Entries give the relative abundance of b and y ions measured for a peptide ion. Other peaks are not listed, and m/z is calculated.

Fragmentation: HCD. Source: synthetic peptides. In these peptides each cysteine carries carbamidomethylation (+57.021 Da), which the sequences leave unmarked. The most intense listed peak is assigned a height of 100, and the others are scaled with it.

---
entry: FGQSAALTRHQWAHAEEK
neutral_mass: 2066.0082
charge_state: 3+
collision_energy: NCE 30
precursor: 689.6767
mz: [147.113, 205.097, 276.155, 333.156, 405.198, 420.188, 476.235, 491.225, 613.294, 646.318, 684.331, 696.842, 753.384, 788.903, 824.421, 867.937, 870.410, 896.437, 931.966, 960.477, 960.959, 1135.528]
intensity: [23.0, 39.0, 17.0, 23.0, 11.0, 5.0, 35.0, 4.0, 28.0, 6.0, 36.0, 14.0, 26.0, 46.0, 49.0, 83.0, 15.0, 12.0, 4.0, 34.0, 100.0, 5.0]
annotation: ["y1", "b2", "y2", "b3", "y3", "b4", "y4", "b5", "y5", "y10 2+", "y6", "y11 2+", "y12 2+", "y13 2+", "y14 2+", "y15 2+", "y7", "b16 2+", "y16 2+", "y17 2+", "b17 2+", "y9"]

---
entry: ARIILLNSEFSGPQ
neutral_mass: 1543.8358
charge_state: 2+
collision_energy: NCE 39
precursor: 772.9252
mz: [147.076, 228.146, 244.129, 301.151, 341.230, 388.183, 454.314, 567.398, 680.482, 794.525, 881.557, 1010.599, 1157.668, 1244.700, 1301.721]
intensity: [63.0, 6.0, 100.0, 22.0, 5.0, 6.0, 7.0, 11.0, 10.0, 7.0, 6.0, 18.0, 5.0, 5.0, 10.0]
annotation: ["y1", "b2", "y2", "y3", "b3", "y4", "b4", "b5", "b6", "b7", "b8", "b9", "b10", "b11", "b12"]

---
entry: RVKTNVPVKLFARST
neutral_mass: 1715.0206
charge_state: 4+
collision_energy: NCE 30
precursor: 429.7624
mz: [120.066, 243.163, 256.177, 291.156, 300.185, 340.206, 347.698, 349.719, 363.199, 379.249, 398.245, 411.745, 428.271, 434.236, 447.780, 461.279, 485.319, 509.806, 511.827, 559.340, 568.369, 581.304, 599.362, 616.362, 694.388, 698.431, 795.484, 822.483, 894.552, 921.552, 1018.604]
intensity: [2.0, 4.0, 8.0, 7.0, 4.0, 9.0, 5.0, 15.0, 5.0, 23.0, 30.0, 15.0, 3.0, 46.0, 20.0, 4.0, 4.0, 54.0, 18.0, 7.0, 4.0, 100.0, 11.0, 3.0, 39.0, 15.0, 2.0, 16.0, 10.0, 3.0, 2.0]
annotation: ["y1", "b4 2+", "b2", "y5 2+", "b5 2+", "y9 3+", "y6 2+", "b6 2+", "y3", "b10 3+", "b7 2+", "y7 2+", "b11 3+", "y4", "b8 2+", "y8 2+", "b4", "y9 2+", "b9 2+", "y10 2+", "b10 2+", "y5", "b5", "y11 2+", "y6", "b6", "b7", "y7", "b8", "y8", "y9"]

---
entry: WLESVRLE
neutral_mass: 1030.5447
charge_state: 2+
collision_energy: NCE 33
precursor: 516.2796
mz: [148.060, 261.145, 300.171, 417.246, 516.245, 516.314, 603.346, 732.389, 845.473]
intensity: [2.0, 2.0, 9.0, 5.0, 2.0, 8.0, 35.0, 100.0, 46.0]
annotation: ["y1", "y2", "b2", "y3", "b4", "y4", "y5", "y6", "y7"]

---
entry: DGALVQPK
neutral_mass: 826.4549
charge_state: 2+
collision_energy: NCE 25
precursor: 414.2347
mz: [147.113, 173.056, 244.093, 244.166, 292.692, 328.211, 357.177, 372.224, 456.245, 471.293, 584.377, 655.414, 712.435]
intensity: [6.0, 58.0, 79.0, 100.0, 10.0, 3.0, 18.0, 16.0, 5.0, 53.0, 58.0, 14.0, 2.0]
annotation: ["y1", "b2", "b3", "y2", "y5 2+", "y6 2+", "b4", "y3", "b5", "y4", "y5", "y6", "y7"]

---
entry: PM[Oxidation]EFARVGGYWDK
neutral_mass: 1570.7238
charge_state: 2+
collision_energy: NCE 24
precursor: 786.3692
mz: [147.113, 245.095, 262.140, 374.138, 448.219, 521.206, 664.325, 668.304, 713.316, 725.325, 737.843, 748.345, 824.394, 904.435, 980.495, 1051.532, 1124.519, 1198.600, 1310.599, 1327.643, 1425.626]
intensity: [19.0, 11.0, 26.0, 10.0, 18.0, 6.0, 6.0, 7.0, 100.0, 10.0, 16.0, 7.0, 9.0, 7.0, 6.0, 11.0, 20.0, 9.0, 17.0, 19.0, 21.0]
annotation: ["y1", "b2", "y2", "b3", "y3", "b4", "y11 2+", "y5", "b12 2+", "y6", "y12 2+", "b6", "y7", "b8", "y8", "y9", "b10", "y10", "b11", "y11", "b12"]

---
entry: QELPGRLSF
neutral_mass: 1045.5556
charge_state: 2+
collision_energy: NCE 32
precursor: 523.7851
mz: [166.086, 253.118, 258.108, 338.692, 371.193, 395.235, 441.246, 579.325, 676.378, 789.462, 918.504]
intensity: [5.0, 3.0, 17.0, 35.0, 7.0, 2.0, 5.0, 12.0, 100.0, 28.0, 4.0]
annotation: ["y1", "y2", "b2", "y6 2+", "b3", "y7 2+", "b8 2+", "y5", "y6", "y7", "y8"]

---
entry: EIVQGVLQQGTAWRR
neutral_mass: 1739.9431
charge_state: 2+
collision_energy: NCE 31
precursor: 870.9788
mz: [175.119, 243.134, 331.220, 342.202, 470.261, 501.765, 517.299, 527.282, 558.307, 588.336, 607.841, 626.351, 636.352, 689.384, 700.381, 739.435, 746.406, 749.916, 806.458, 867.493, 874.464, 995.552, 1002.523, 1115.607, 1214.675, 1271.697, 1399.755, 1498.824, 1566.839]
intensity: [96.0, 81.0, 6.0, 24.0, 11.0, 6.0, 5.0, 29.0, 20.0, 8.0, 11.0, 32.0, 33.0, 12.0, 41.0, 11.0, 50.0, 63.0, 100.0, 10.0, 14.0, 4.0, 13.0, 20.0, 14.0, 20.0, 8.0, 5.0, 36.0]
annotation: ["y1", "b2", "y2", "b3", "b4", "y8 2+", "y3", "b5", "y9 2+", "y4", "y10 2+", "b6", "y11 2+", "y5", "y12 2+", "b7", "y6", "y13 2+", "y14 2+", "b8", "y7", "b9", "y8", "y9", "y10", "y11", "y12", "y13", "b14"]

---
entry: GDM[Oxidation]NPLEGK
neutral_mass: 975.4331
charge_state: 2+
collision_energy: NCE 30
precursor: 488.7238
mz: [147.113, 173.056, 204.134, 272.160, 320.091, 333.177, 402.700, 434.134, 446.261, 460.213, 531.187, 543.314, 644.271, 657.357, 773.313, 804.392]
intensity: [9.0, 9.0, 64.0, 3.0, 24.0, 33.0, 13.0, 6.0, 13.0, 2.0, 2.0, 100.0, 3.0, 42.0, 4.0, 12.0]
annotation: ["y1", "b2", "y2", "y5 2+", "b3", "y3", "y7 2+", "b4", "y4", "y8 2+", "b5", "y5", "b6", "y6", "b7", "y7"]

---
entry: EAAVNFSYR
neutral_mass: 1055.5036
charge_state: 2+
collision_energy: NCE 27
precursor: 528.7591
mz: [175.119, 201.087, 272.124, 338.182, 343.666, 371.193, 393.201, 425.214, 428.719, 572.283, 686.326, 785.394, 856.431, 927.468]
intensity: [4.0, 15.0, 16.0, 5.0, 3.0, 3.0, 5.0, 23.0, 2.0, 34.0, 100.0, 23.0, 25.0, 2.0]
annotation: ["y1", "b2", "b3", "y2", "y5 2+", "b4", "y6 2+", "y3", "y7 2+", "y4", "y5", "y6", "y7", "y8"]

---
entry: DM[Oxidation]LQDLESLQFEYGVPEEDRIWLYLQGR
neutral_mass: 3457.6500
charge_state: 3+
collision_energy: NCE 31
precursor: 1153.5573
mz: [175.119, 232.140, 263.070, 376.154, 504.212, 602.851, 619.239, 660.365, 732.323, 837.934, 861.366, 887.468, 915.979, 935.510, 997.510, 1048.594, 1062.031, 1135.566, 1199.595, 1204.695, 1256.137, 1299.653, 1364.174, 1420.716, 1478.230, 1674.860]
intensity: [16.7, 6.0, 100.0, 29.8, 8.3, 20.2, 11.9, 11.9, 6.0, 79.8, 6.0, 9.5, 26.2, 6.0, 31.0, 9.5, 11.9, 36.9, 27.4, 9.5, 15.5, 38.1, 27.4, 17.9, 16.7, 6.0]
annotation: ["y1", "y2", "b2", "b3", "b4", "y9 2+", "b5", "y10 2+", "b6", "y13 2+", "b7", "y14 2+", "y15 2+", "y7", "y16 2+", "y8", "y17 2+", "y18 2+", "y19 2+", "y9", "y20 2+", "y21 2+", "y22 2+", "y23 2+", "y24 2+", "y13"]

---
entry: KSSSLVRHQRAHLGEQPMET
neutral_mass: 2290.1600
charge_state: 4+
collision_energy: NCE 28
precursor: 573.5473
mz: [120.066, 249.108, 477.201, 562.976, 605.663, 638.013, 681.694, 724.708, 843.961, 907.990, 1022.037]
intensity: [12.0, 3.0, 3.0, 6.0, 100.0, 22.0, 15.0, 15.0, 8.0, 21.0, 2.0]
annotation: ["y1", "y2", "y4", "b15 3+", "b16 3+", "b17 3+", "b18 3+", "b19 3+", "b15 2+", "b16 2+", "b18 2+"]